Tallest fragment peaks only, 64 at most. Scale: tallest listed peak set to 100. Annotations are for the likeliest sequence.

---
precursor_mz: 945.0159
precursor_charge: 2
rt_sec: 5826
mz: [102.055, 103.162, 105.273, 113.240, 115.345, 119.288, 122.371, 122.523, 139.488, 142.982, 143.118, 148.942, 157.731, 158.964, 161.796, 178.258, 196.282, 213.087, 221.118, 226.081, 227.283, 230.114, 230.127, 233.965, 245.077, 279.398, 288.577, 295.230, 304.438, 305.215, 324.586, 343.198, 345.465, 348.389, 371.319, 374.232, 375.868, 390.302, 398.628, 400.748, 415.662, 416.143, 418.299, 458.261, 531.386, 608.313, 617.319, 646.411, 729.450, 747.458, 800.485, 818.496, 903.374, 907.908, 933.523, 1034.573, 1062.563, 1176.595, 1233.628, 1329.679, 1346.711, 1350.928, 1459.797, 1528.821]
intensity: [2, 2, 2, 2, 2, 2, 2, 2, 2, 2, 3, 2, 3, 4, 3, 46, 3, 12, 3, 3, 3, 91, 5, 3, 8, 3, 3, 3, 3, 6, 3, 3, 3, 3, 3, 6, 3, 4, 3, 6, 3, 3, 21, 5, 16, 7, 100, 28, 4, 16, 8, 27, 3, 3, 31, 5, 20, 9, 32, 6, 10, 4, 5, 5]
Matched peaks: 102.06 [immonium E] | 213.09 [y2-NH3] | 230.11 [y2] | 245.08 [DE internal] | 305.22 [cleaved tag] | 343.20 [y3] | 390.30 [a1] | 416.14 [DENG internal] | 418.30 [b1] | 531.39 [b2] | 646.41 [b3] | 729.45 [b4-H2O] | 747.46 [b4] | 800.49 [b5-H2O] | 818.50 [b5] | 933.52 [b6] | 1034.57 [a7] | 1062.56 [b7] | 1233.63 [b9] | 1329.68 [b10-NH3] | 1346.71 [b10] | 1459.80 [b11] | 1528.82 [b12-H2O]
Sequences that fit:
#1 [TMTpro]-ILDTADENGLLSLPN [confident]
Mods: a TMTpro tag on the N-terminus
Formula: C76[13C]7H138N18[15N]2O29
Monoisotopic mass: 1888.0114 Da
Precursor mass error: +3.1 ppm
Bond coverage: 12 of 14
Protein: Endoplasmic reticulum lectin 1 (Erlec1, Q8VEH8)
Organism: Mus musculus
Measured neutral mass: 1888.017 Da
Order taken from the database: N8-G9, P14-N15

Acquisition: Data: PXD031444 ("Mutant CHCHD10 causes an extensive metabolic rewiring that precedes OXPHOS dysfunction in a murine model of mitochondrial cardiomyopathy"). Taxonomy: Mus musculus. Sample details: material: heart. Proteolytic enzyme: trypsin. Fragment spectra were generated by HCD and measured on Orbitrap Fusion Lumos.